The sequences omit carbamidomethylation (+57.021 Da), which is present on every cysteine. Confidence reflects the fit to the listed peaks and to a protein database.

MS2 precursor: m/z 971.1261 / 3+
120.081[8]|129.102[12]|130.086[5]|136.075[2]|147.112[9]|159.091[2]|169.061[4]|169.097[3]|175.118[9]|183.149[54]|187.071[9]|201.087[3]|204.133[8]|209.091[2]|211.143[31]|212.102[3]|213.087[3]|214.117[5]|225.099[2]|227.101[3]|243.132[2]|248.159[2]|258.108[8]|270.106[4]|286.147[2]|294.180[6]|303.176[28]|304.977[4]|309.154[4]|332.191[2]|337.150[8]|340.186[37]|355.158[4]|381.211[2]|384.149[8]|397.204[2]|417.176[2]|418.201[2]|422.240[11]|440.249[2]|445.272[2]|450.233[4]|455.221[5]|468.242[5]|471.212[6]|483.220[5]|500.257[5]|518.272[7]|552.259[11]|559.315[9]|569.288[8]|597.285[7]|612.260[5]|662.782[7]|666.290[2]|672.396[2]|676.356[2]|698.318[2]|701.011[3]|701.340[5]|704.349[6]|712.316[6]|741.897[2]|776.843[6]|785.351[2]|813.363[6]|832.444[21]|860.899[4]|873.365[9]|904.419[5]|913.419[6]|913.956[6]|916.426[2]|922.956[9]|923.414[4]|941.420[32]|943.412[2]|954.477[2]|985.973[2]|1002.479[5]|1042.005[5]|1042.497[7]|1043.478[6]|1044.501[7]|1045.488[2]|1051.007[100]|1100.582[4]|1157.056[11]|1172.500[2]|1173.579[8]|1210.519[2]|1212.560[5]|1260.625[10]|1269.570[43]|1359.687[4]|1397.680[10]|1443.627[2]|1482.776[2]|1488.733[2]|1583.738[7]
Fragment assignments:
ion	m/z
immonium F	120.081
y1-18	129.102
y1-17	130.086
y1	147.112
y2	204.133
b2	286.147
y3	332.191
y4	445.272
b7^2+	471.212
b4	552.259
y5	559.315
b11^2+	662.782
b5	666.290
y6	672.396
b12^2+	712.316
b13^2+	776.843
b6	813.363
a7	913.419
b7-18	923.414
b7	941.420
y18^2+	985.973
y10	1100.582
b10	1210.519
y11	1260.625
y12	1359.687
y13	1488.733
Proposed sequence: EREHNFQPGDNVEVCEGELINLQGK, probability 0.99
Monoisotopic mass: 2910.3566 Da
Precursor error: -0.1 ppm
Bonds covered: 17 of 24
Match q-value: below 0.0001
Source protein: Transcription elongation factor SPT5 (Supt5h, O55201)
Protein positions: 413-437
Order not fixed by the main ion series: E1-R2, E3-H4, P8-D10, E16-L19

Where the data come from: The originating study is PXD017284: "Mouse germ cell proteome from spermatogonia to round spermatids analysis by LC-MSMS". The biological material was derived from Mus musculus. Digestion protease: trypsin. The measurements used Q Exactive HF as the mass spectrometer and HCD for fragmentation.